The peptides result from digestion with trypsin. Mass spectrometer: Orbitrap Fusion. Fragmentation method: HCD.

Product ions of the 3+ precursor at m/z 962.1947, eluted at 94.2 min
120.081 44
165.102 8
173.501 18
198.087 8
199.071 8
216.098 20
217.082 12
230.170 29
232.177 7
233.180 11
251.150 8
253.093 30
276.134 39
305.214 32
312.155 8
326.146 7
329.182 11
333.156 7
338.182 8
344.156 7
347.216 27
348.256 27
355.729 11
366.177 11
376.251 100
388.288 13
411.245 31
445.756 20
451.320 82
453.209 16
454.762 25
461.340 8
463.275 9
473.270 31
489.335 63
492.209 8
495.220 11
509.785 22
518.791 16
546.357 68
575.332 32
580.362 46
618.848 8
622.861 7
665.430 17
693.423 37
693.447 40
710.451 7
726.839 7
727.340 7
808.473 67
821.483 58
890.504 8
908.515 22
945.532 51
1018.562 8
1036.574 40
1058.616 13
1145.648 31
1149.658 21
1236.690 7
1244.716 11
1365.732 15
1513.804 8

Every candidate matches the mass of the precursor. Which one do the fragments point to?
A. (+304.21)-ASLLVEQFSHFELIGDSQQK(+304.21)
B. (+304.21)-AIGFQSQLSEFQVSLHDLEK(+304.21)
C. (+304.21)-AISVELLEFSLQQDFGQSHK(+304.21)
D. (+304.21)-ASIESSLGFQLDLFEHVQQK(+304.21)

B = (+304.21)-AIGFQSQLSEFQVSLHDLEK(+304.21).

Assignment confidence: very high
Assigned peaks: 451.320 y_1; 580.362 y_2; 693.447 y_3; 808.473 y_4; 945.532 y_5; 473.270 y_5++; 1058.616 y_6; 1145.648 y_7; 1244.716 y_8; 622.861 y_8++; 376.251 b_1; 489.335 b_2; 546.357 b_3; 693.423 b_4; 821.483 b_5; 908.515 b_6; 1036.574 b_7; 1149.658 b_8; 1236.690 b_9; 1365.732 b_10; 890.504 b_6-H2O; 1018.562 b_7-H2O; 348.256 a_1; 461.340 a_2; 665.430 a_4; 198.087 int QS-H2O; 199.071 int SE-H2O; 216.098 int QS; 217.082 int SE; 251.150 int LH; 253.093 int HD; 276.134 int FQ; 326.146 int QSQ-H2O; 329.182 int SQL; 333.156 int GFQ; 338.182 int SLH; 344.156 int QSQ; 366.177 int LHD; 453.209 int SLHD; 492.209 int SEFQ; 495.220 int HDLE; 120.081 imm. F; 305.214 intact tag